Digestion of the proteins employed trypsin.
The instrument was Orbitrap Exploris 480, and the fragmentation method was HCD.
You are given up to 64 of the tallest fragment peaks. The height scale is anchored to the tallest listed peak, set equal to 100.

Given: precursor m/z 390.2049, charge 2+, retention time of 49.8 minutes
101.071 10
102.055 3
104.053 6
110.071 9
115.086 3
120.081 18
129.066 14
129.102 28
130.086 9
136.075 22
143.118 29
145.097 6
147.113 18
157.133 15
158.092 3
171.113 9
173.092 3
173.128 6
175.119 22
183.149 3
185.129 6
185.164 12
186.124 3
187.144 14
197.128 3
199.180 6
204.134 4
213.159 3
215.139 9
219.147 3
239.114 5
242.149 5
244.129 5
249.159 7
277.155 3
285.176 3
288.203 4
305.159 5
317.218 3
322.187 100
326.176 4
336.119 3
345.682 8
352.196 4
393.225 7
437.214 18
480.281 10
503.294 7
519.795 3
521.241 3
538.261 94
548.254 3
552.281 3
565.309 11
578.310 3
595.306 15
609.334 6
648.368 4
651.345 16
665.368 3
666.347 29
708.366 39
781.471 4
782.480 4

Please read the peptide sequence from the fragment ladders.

The precursor has m/z 390.2049 and charge 2+, which gives a neutral mass of 778.395 Da.

Beginning at water plus a proton (19.018), read the y ions from the C-terminus:
y1 175.119: +156.101 = R
y2 322.187: +147.068 = F
y3 437.214: +115.027 = D
y4 538.261: +101.047 = T
y5 651.345: +113.084 = L/I
y6 708.366: +57.021 = G
How far from the last y ion to MH+? 71.04 = A

b series, N-terminal end first, starting from the mass of a proton (1.007):
b ion 129.066: +128.059 = a gap that fits Q, or A + G (order open)
b ion 242.149: +113.083 = L/I

Matched to AGITDFR, 778.397 Da calc. Note that the steps do not separate L from I.

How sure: secure
Explained peaks: 101.071 -> a_2, 120.081 -> imm F, 129.066 -> b_2, 143.118 -> int GI-CO, 158.092 -> y_1-NH3, 171.113 -> int GI, 175.119 -> y_1, 187.144 -> int IT-CO, 197.128 -> int IT-H2O, 215.139 -> int IT, 242.149 -> b_3, 305.159 -> y_2-NH3, 322.187 -> y_2, 326.176 -> y_5(2+), 345.682 -> y_6-H2O(2+), 437.214 -> y_3, 538.261 -> y_4, 651.345 -> y_5, 708.366 -> y_6